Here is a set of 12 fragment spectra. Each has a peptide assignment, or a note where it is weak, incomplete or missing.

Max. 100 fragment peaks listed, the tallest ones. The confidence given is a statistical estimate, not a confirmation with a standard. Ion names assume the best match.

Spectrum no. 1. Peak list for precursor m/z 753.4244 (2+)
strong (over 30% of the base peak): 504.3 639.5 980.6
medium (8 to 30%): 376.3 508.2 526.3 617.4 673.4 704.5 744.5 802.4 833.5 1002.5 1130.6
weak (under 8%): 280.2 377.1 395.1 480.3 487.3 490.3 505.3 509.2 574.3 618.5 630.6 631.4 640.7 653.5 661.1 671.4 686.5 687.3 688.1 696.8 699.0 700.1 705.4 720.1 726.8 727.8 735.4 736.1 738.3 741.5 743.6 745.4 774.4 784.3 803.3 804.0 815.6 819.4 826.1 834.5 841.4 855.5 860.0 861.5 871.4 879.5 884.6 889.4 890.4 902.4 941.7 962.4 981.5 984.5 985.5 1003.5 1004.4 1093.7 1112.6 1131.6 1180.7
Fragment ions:
- y1, 376.3
- y1+i, 377.1
- b4-H2O, 395.1
- y2-NH3, 487.3
- y2, 504.3
- y2+i, 505.3
- b5-H2O, 508.2
- b5-H2O+i, 509.2
- b5, 526.3
- y3, 617.4
- y3+i, 618.5
- y9-H2O²⁺, 630.6
- y9²⁺, 639.5
- b6, 673.4
- y4, 704.5
- y4+i, 705.4
- p-H2O²⁺, 744.5
- b7, 802.4
- b7+i, 803.3
- y5, 833.5
- y5+i, 834.5
- b8, 889.4
- b8+i, 890.4
- y6, 980.6
- y6+i, 981.5
- b9-H2O, 984.5
- b9, 1002.5
- b9+i, 1003.5
- y7, 1093.7
- b10, 1130.6
- b10+i, 1131.6
Match: LDPSIFESLQK[+229.1629]
Match probability: 99%

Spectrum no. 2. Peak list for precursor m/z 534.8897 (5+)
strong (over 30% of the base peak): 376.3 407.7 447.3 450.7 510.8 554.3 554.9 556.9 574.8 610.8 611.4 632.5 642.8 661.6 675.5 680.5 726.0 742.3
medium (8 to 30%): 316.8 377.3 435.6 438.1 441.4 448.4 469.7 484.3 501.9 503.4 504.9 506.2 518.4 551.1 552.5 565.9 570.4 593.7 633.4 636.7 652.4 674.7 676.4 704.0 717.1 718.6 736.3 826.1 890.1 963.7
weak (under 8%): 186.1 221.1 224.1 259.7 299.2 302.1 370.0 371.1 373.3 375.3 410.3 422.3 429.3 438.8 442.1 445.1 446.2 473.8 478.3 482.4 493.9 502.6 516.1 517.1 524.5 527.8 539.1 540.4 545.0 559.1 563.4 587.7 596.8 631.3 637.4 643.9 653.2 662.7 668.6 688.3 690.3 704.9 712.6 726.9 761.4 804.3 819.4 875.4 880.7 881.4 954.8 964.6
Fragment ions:
- y4²⁺, 316.8
- y1, 376.3
- y1+i, 377.3
- y2, 447.3
- y2+i, 448.4
- b7²⁺, 504.9
- y7²⁺, 510.8
- y3, 518.4
- b8²⁺, 554.3
- b9²⁺, 610.8
- y4, 632.5
- y4+i, 633.4
- y10-H2O²⁺, 652.4
- y10²⁺, 661.6
- b10²⁺, 675.5
- b11²⁺, 704.0
- y11-H2O²⁺, 717.1
- y11²⁺, 726.0
- b12²⁺, 761.4
- b13²⁺, 826.1
- b15²⁺, 963.7
Match: [+229.1629]-LGEHNIDVLEGN[+0.9840]EQFINAAK[+229.1629]
Match probability: 95%

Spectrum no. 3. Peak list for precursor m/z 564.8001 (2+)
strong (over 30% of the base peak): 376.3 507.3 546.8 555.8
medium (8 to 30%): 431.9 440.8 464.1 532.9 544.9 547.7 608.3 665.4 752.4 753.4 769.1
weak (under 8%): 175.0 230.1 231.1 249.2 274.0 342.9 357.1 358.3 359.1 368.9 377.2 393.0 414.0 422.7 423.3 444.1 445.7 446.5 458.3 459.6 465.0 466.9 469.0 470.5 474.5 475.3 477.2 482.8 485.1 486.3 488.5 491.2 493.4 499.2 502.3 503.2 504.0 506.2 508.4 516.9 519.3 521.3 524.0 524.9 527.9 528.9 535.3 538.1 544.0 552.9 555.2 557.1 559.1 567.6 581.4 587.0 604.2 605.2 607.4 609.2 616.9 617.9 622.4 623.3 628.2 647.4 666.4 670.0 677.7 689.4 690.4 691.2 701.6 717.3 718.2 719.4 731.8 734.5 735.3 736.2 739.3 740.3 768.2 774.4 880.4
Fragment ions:
- b2-H2O, 231.1
- b2, 249.2
- y1, 376.3
- y6-H2O²⁺, 431.9
- y6²⁺, 440.8
- b4, 464.1
- b4+i, 465.0
- b5-H2O, 503.2
- b5-H2O+i, 504.0
- y2, 507.3
- y2+i, 508.4
- b5, 521.3
- p-H2O²⁺, 555.8
- b6-H2O, 604.2
- y3, 608.3
- y3+i, 609.2
- b6, 622.4
- b6+i, 623.3
- y4-H2O, 647.4
- y4, 665.4
- y4+i, 666.4
- b7-NH3, 736.2
- y5, 752.4
Match: FTQSGTMK[+229.1629]
Match probability: 99%

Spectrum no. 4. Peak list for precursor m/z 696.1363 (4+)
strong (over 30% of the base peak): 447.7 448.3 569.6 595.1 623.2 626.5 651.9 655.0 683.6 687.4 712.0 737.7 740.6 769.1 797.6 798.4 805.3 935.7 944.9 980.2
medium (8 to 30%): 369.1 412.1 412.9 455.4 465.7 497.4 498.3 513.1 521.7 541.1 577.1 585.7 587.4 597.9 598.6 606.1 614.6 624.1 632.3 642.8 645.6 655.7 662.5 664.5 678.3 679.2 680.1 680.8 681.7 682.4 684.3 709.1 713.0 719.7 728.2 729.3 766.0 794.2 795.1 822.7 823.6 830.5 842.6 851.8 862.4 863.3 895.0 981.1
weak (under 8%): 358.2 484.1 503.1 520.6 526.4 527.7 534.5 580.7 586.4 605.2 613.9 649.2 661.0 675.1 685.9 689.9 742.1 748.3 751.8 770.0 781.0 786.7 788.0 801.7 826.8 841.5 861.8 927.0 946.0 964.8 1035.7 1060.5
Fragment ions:
- y3, 369.1
- b7²⁺, 465.7
- b9²⁺, 595.1
- y11²⁺, 626.5
- b11²⁺ or y20³⁺, 651.9
- y12²⁺, 655.0
- y13²⁺, 683.6
- b13²⁺, 709.1
- y14²⁺, 712.0
- b14²⁺, 737.7
- y15²⁺, 740.6
- b15²⁺, 766.0
- y16²⁺, 769.1
- y17²⁺, 797.6
- y5, 823.6
- b18²⁺, 851.8
- b19²⁺, 895.0
- b20²⁺, 944.9
- b21²⁺, 980.2
Match: K[+229.1629]VASTLTEEGGGGGGGGGSVAPK[+229.1629]PPR
Match probability: 95%

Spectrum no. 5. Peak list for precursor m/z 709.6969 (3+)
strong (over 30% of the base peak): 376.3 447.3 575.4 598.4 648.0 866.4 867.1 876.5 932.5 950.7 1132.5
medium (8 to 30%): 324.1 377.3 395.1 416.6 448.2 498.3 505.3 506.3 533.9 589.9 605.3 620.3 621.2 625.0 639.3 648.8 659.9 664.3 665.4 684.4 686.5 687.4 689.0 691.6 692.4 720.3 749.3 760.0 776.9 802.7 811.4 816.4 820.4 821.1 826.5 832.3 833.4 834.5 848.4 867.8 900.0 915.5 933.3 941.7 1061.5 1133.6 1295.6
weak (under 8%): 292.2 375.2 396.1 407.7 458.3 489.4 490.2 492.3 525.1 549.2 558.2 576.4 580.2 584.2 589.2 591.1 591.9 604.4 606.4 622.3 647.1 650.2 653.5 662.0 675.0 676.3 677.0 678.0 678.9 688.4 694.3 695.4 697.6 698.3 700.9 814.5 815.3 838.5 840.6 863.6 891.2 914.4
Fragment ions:
- y1, 376.3
- y1+i, 377.3
- y2, 447.3
- y2+i, 448.2
- y6²⁺, 498.3
- y7²⁺, 533.9
- y3, 575.4
- y3+i, 576.4
- y8²⁺, 598.4
- y9²⁺, 648.0
- y4-H2O, 686.5
- y4-NH3, 687.4
- y4-NH3+i, 688.4
- b6, 720.3
- b13²⁺, 776.9
- y5-H2O, 814.5
- b7-NH3, 816.4
- y12²⁺, 826.5
- b7, 833.4
- b7+i, 834.5
- b15²⁺, 876.5
- y13²⁺, 900.0
- b8-H2O, 914.4
- b8, 932.5
- b8+i, 933.3
- y14-H2O²⁺, 941.7
- y14²⁺, 950.7
- b9, 1061.5
- b10, 1132.5
- b10+i, 1133.6
- b11, 1295.6
Match: NITFDELVEAYQEQAK[+229.1629]
Match probability: 99%

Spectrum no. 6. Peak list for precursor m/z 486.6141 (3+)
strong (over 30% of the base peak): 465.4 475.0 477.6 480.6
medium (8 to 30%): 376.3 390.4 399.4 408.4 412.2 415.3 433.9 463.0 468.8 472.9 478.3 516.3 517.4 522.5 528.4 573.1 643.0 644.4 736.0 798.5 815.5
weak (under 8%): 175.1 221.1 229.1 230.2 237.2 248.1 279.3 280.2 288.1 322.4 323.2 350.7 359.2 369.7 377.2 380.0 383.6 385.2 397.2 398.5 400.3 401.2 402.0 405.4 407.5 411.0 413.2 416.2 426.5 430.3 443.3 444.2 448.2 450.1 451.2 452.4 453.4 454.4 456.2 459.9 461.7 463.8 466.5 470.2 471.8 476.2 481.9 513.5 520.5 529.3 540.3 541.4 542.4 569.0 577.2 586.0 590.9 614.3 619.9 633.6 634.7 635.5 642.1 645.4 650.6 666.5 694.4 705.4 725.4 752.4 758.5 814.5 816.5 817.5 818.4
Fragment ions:
- y1, 175.1
- y3, 401.2
- y7²⁺, 408.4
- b2, 415.3
- b2+i, 416.2
- b7-H2O²⁺, 463.0
- y8²⁺, 465.4
- p-H2O³⁺, 480.6
- y4, 516.3
- y9²⁺, 522.5
- b3, 528.4
- y5, 644.4
- y5+i, 645.4
- y6, 758.5
- b6, 814.5
- y7, 815.5
- y7+i, 816.5
Match: GK[+229.1629]LDGNQDLIR
Match probability: 99%

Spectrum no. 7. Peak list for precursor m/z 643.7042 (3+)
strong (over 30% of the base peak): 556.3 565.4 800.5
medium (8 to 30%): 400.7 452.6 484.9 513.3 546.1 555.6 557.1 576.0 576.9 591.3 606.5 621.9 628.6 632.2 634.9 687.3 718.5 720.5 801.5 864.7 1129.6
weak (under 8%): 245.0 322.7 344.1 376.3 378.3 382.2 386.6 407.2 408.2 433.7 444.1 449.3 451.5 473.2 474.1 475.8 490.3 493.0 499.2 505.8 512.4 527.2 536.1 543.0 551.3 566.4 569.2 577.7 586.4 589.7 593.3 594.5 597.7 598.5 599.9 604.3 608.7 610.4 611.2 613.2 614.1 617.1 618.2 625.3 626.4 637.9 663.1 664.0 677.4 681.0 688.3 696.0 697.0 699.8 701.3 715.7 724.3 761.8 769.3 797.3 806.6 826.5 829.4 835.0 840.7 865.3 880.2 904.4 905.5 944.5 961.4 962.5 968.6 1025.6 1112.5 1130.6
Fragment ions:
- y1, 376.3
- b5²⁺, 400.7
- b7²⁺, 484.9
- y2, 490.3
- b8²⁺, 513.3
- b3-H2O, 556.3
- y8²⁺, 565.4
- y3, 604.3
- b9²⁺, 606.5
- y9²⁺, 621.9
- b4, 687.3
- b4+i, 688.3
- y4, 718.5
- b11²⁺, 720.5
- b5, 800.5
- b5+i, 801.5
- y5, 904.4
- y5+i, 905.5
- y6, 961.4
- y6+i, 962.5
- b7, 968.6
- b8, 1025.6
- y8, 1129.6
- y8+i, 1130.6
Match: K[+229.1629]SELLPAGWNNNK[+229.1629]
Match probability: 60%
Other candidates: [+229.1629]-KSELLPAGWNNNK[+229.1629] (confidence 35%)
The peaks do not settle the modification site.

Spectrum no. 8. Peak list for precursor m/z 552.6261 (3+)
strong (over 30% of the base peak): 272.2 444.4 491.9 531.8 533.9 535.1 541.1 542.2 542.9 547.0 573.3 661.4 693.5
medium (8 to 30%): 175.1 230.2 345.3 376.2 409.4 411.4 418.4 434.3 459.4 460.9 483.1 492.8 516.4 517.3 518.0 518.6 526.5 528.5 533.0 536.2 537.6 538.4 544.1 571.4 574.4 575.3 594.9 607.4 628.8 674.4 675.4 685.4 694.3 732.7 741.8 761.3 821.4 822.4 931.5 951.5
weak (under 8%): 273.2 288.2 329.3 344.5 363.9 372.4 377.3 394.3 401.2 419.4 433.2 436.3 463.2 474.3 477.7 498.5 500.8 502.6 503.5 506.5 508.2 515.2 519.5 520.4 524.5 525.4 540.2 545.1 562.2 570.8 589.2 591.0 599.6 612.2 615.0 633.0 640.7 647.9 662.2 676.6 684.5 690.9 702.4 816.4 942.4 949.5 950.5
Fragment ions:
- y1, 175.1
- b2²⁺, 230.2
- y2, 288.2
- y3, 401.2
- y7²⁺, 411.4
- b5²⁺, 418.4
- b2, 459.4
- b6²⁺, 491.9
- y4, 516.4
- b7²⁺, 542.2
- p-H2O³⁺, 547.0
- b8²⁺, 570.8
- y5, 573.3
- y6, 674.4
- b11²⁺, 741.8
- y7, 821.4
Match: K[+229.1629]TSC[+57.0215]EFTGDILR
Match probability: 90%
Other candidates: [+229.1629]-KTSC[+57.0215]EFTGDILR (confidence 5%)
The peaks do not settle the modification site.

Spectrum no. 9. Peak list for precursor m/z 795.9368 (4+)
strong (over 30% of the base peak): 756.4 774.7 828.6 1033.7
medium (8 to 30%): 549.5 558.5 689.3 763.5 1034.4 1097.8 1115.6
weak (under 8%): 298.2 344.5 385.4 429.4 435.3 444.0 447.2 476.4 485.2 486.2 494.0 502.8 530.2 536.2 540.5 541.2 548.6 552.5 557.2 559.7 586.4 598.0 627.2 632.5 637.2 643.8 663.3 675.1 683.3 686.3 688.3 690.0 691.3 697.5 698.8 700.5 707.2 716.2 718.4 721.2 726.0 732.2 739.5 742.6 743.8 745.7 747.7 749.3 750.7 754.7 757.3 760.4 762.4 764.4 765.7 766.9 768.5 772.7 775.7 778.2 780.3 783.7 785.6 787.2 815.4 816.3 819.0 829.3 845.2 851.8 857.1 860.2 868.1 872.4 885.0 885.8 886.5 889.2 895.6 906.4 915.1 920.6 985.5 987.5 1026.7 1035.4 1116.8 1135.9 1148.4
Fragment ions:
- b8-H2O²⁺, 549.5
- b8²⁺ or a3, 558.5
- b3, 586.4
- y4, 686.3
- y17³⁺, 689.3
- b12²⁺, 763.5
- y13²⁺, 828.6
- y14²⁺, 885.0
- b6, 886.5
- y15²⁺, 920.6
- y17²⁺, 1033.7
- y18²⁺, 1097.8
- b8, 1115.6
- b8+i, 1116.8
- y19²⁺, 1148.4
Match: K[+229.1629]EVTQATQPEAIPQGTNITEEK[+229.1629]PGR
Match probability: 95%

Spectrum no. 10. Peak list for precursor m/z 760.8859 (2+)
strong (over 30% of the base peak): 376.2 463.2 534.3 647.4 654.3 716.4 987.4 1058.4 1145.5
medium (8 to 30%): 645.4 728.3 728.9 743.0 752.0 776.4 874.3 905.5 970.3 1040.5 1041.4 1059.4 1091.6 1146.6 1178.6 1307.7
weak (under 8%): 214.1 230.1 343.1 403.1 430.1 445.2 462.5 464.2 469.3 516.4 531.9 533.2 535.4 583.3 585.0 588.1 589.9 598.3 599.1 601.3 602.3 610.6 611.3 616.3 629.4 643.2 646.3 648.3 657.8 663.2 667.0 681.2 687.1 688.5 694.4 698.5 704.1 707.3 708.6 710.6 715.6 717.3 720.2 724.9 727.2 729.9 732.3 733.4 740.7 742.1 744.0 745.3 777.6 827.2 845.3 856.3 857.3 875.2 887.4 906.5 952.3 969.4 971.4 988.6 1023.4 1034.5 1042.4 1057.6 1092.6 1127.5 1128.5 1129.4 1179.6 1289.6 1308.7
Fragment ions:
- b2, 214.1
- b3, 343.1
- y1, 376.2
- b4, 430.1
- y2, 463.2
- y2+i, 464.2
- y3, 534.3
- y3+i, 535.4
- y9²⁺, 589.9
- b6-H2O, 598.3
- b6, 616.3
- y4-H2O, 629.4
- y10-H2O²⁺, 645.4
- y4, 647.4
- y4+i, 648.3
- y10²⁺, 654.3
- b7-NH3, 728.3
- b7, 745.3
- p-H2O²⁺, 752.0
- y5, 776.4
- y5+i, 777.6
- b8-H2O, 856.3
- b8-NH3, 857.3
- b8, 874.3
- b8+i, 875.2
- y6, 905.5
- y6+i, 906.5
- b9-H2O, 969.4
- b9-NH3, 970.3
- b9-NH3+i, 971.4
- b9, 987.4
- b9+i, 988.6
- y7, 1034.5
- b10-H2O, 1040.5
- b10-NH3, 1041.4
- b10-NH3+i, 1042.4
- b10, 1058.4
- b10+i, 1059.4
- y8, 1091.6
- y8+i, 1092.6
- b11-H2O, 1127.5
- b11, 1145.5
- b11+i, 1146.6
- y9, 1178.6
- y9+i, 1179.6
- y10-H2O, 1289.6
- y10, 1307.7
- y10+i, 1308.7
Match: NVESGEEELASK[+229.1629]
Match probability: 99%

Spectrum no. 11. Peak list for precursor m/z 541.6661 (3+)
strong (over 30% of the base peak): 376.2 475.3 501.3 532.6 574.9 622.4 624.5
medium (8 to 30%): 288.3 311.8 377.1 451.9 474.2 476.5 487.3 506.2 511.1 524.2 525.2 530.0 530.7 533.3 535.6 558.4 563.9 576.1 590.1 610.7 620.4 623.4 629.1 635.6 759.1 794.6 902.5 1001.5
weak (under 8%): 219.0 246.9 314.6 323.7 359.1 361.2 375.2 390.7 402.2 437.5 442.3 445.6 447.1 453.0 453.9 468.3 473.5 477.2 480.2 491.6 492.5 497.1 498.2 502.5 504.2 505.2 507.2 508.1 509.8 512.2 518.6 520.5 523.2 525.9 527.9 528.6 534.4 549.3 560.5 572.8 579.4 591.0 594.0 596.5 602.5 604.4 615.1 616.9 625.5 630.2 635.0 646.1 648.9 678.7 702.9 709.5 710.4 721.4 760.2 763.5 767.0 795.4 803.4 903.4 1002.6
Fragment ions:
- y3²⁺, 311.8
- y1, 376.2
- y1+i, 377.1
- b9²⁺, 451.9
- y2, 475.3
- b10²⁺, 501.3
- y7²⁺, 511.1
- b11²⁺, 574.9
- y3-H2O, 604.4
- y3, 622.4
- y3+i, 623.4
- b12²⁺, 624.5
- y4, 721.4
- b8, 803.4
- b9, 902.5
- b9+i, 903.4
- b10, 1001.5
Match: LVHPGVAEVVFVK[+229.1629]
Match probability: 99%

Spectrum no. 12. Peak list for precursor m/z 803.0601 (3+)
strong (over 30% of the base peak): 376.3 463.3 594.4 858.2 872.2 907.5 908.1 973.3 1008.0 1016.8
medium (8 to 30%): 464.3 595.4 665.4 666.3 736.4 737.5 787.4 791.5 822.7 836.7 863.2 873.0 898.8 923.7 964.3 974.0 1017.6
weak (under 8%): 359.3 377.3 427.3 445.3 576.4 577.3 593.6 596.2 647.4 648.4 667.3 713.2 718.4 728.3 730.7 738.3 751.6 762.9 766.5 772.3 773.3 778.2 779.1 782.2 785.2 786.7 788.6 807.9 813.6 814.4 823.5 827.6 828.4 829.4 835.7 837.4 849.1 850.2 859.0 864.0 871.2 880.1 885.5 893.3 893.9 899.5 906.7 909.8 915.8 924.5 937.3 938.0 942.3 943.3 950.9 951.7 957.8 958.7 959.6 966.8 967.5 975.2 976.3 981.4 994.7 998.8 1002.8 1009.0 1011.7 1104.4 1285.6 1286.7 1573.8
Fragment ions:
- y1, 376.3
- y1+i, 377.3
- y2-H2O, 445.3
- y2, 463.3
- y2+i, 464.3
- y3, 594.4
- y3+i, 595.4
- y4-H2O, 647.4
- y4-H2O+i, 648.4
- y4, 665.4
- y4+i, 666.3
- y5-H2O, 718.4
- y5, 736.4
- y5+i, 737.5
- b14²⁺, 751.6
- y6, 835.7
- b16²⁺, 836.7
- b17-H2O²⁺, 863.2
- b17²⁺, 872.2
- b18²⁺, 907.5
- b19²⁺, 973.3
- b20²⁺, 1016.8
Match: VTGEADVEFATHEDAVAAMSK[+229.1629]
Match probability: 99%

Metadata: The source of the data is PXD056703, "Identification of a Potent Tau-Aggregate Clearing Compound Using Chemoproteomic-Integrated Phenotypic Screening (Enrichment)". Species: Homo sapiens. Sample details: strain: SH-SY5Y; material: cell lysate; extract: streptavidin enrichment of probe-labelled proteins. The digestion used trypsin. Acquired on Orbitrap Fusion Lumos with CID. Low-resolution MS/MS; allow 0.5 m/z on fragment masses.